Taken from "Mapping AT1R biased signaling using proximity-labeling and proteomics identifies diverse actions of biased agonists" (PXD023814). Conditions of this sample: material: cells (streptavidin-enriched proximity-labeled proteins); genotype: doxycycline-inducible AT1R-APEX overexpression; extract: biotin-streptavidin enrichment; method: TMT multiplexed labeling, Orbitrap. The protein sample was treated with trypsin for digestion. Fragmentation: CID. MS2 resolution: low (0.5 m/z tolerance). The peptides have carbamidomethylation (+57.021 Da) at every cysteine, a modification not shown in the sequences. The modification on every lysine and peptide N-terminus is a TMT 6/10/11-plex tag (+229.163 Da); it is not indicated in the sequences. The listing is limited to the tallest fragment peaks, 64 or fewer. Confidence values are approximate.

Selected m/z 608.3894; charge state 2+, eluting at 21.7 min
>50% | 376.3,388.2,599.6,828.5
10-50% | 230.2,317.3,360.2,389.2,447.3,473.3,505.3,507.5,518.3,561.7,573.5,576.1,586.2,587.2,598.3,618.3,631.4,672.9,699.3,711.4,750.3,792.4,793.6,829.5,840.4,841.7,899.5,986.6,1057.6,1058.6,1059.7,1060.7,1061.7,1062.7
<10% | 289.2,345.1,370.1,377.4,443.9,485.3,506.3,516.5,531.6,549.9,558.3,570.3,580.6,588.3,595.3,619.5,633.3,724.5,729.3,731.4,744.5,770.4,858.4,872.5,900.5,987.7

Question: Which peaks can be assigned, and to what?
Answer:
376.3  y1 +K
505.3  y2 +E
618.3  y3 +L
731.4  y4 +I
828.5  y5 +P
899.5  y6 +A
317.3  b1 +S
388.2  b2 +A
485.3  b3 +P
598.3  b4 +I
711.4  b5 +L
840.4  b6 +E
370.1  b2-H2O
289.2  a1
360.2  a2
570.3  a4
599.6  parent-H2O^2+
377.4  y1 isotope
389.2  b2 isotope
506.3  y2 isotope
619.5  y3 isotope
829.5  y5 isotope
900.5  y6 isotope

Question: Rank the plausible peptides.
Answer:
1. SAPILEK: 0.99